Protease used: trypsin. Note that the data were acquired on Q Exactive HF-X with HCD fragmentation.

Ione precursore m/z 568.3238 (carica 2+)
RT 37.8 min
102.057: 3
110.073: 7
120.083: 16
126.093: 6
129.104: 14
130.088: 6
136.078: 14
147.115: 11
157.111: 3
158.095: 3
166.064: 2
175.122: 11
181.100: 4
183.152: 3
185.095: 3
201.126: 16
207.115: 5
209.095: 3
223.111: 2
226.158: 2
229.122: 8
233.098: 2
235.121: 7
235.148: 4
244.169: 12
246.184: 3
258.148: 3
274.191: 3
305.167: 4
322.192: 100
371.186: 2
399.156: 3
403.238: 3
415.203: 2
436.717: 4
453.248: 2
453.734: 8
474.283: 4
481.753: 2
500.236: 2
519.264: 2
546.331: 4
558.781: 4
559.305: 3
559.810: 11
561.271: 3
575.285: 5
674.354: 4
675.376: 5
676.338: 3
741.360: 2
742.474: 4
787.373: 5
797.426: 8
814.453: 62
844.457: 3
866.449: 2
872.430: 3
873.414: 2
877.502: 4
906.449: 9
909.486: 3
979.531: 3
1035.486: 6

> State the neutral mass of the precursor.
Using (m/z − 1.00728) × 2, the mass is 1134.633 Da.

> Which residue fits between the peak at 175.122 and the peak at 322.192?
The residue matching the gap of 147.070 is phenylalanine (F), residue mass 147.068.

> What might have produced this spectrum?
  RLTQISDFR	strong, 95%

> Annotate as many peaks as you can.
immonium F: 120.08
y1-18: 157.11
y1-17: 158.10
y1: 175.12
internal-IS: 201.13
y2-17: 305.17
y2: 322.19
y8-17^2: 481.75
parent-17^2: 559.81
b7-17: 797.43
b7: 814.45
y7: 866.45
y8: 979.53